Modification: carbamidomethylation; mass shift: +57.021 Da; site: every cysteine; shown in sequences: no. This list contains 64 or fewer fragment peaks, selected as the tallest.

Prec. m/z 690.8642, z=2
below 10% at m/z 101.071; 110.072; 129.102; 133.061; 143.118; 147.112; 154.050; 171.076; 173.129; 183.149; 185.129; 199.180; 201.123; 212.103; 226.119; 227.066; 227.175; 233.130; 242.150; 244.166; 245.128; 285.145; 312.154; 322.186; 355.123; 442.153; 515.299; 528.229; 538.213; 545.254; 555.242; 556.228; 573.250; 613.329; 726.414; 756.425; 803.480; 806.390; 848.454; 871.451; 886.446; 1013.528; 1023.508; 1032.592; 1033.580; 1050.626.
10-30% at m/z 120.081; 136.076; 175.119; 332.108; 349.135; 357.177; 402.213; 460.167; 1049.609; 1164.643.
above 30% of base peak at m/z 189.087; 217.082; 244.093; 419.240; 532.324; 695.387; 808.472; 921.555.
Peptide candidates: {"SEDQLLYLPFR": "99%"}
PTMs: none; Mass error: +3.9 ppm; Matched intensity: 77%; Protein: Prostatic acid phosphatase (ACP3, P15309); Measured neutral mass: 1379.714 Da; Order taken from the database: S1-E2
Peak assignments: 808.472 = y6, 695.387 = y5, 419.240 = y3, 921.555 = y7, 217.082 = b2, 532.324 = y4, 189.087 = a2, 244.093 = internal-DQ, 402.213 = y3-NH3, 1164.643 = y9, 120.081 = imm(F), 175.119 = y1, 357.177 = internal-DQL, 460.167 = b4, 332.108 = b3, 1049.609 = y8, 136.076 = imm(Y), 573.250 = b5, 199.180 = internal-LL-CO, 545.254 = a5, 1032.592 = y8-NH3, 227.175 = internal-LL, 555.242 = b5-H2O, 442.153 = b4-H2O, 101.071 = imm(Q), 556.228 = b5-NH3, 245.128 = internal-PF, 515.299 = y4-NH3, 322.186 = y2, 242.150 = internal-QL

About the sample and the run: The specimen is from Homo sapiens. Note that fragmentation was by HCD.